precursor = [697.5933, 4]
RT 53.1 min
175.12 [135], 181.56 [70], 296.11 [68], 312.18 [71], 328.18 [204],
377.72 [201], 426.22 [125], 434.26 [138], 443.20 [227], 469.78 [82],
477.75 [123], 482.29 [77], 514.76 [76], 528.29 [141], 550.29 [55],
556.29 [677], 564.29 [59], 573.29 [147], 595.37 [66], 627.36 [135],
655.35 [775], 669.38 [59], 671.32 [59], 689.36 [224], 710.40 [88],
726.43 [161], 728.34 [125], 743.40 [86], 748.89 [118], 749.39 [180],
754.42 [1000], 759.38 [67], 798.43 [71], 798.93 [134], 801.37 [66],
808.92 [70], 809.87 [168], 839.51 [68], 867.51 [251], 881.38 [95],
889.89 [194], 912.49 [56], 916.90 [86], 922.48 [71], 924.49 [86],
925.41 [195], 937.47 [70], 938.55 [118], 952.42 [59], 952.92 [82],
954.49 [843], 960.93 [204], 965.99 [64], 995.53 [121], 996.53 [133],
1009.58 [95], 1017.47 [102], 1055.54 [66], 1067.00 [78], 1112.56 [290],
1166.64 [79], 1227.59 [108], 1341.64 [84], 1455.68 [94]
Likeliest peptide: RGDNIVVLAAC[+57.0215]YNNDGTPNK[+42.0106]FNHR
Est. probability: 99%
Mods: carbamidomethylation on C11 and acetylation on K20; Error: +4.8 ppm; Bonds covered: 19 of 23; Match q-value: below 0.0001; Source protein: Glutamine synthetase (GLN1, P32288); Organism: Saccharomyces cerevisiae; Measured neutral mass: 2786.344 Da
Interpreted peaks: 175.12 y(1); 312.18 y(2); 426.22 y(3); 573.29 y(4); 743.40 y(5); 954.49 y(7); 477.75 y(7)(2+); 1055.54 y(8); 1112.56 y(9); 1227.59 y(10); 1341.64 y(11); 671.32 y(11)(2+); 1455.68 y(12); 728.34 y(12)(2+); 809.87 y(13)(2+); 889.89 y(14)(2+); 925.41 y(15)(2+); 960.93 y(16)(2+); 1017.47 y(17)(2+); 1067.00 y(18)(2+); 443.20 b(4); 556.29 b(5); 655.35 b(6); 328.18 b(6)(2+); 754.42 b(7); 377.72 b(7)(2+); 867.51 b(8); 434.26 b(8)(2+); 938.55 b(9); 469.78 b(9)(2+); 1009.58 b(10); 937.47 y(7)-17; 801.37 y(13)-17(2+); 881.38 y(14)-17(2+); 916.90 y(15)-17(2+); 952.42 y(16)-17(2+); 528.29 a(5); 627.36 a(6); 726.43 a(7); 839.51 a(8); 952.92 y(16)-17(2+) iso1

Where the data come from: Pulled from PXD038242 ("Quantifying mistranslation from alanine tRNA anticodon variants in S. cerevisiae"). The biological material was derived from Saccharomyces cerevisiae. Experimental condition: material: cells; medium: medium lacking leucine and uracil. The digesting enzyme was trypsin. Precursors were fragmented using HCD; instrument: Orbitrap Eclipse.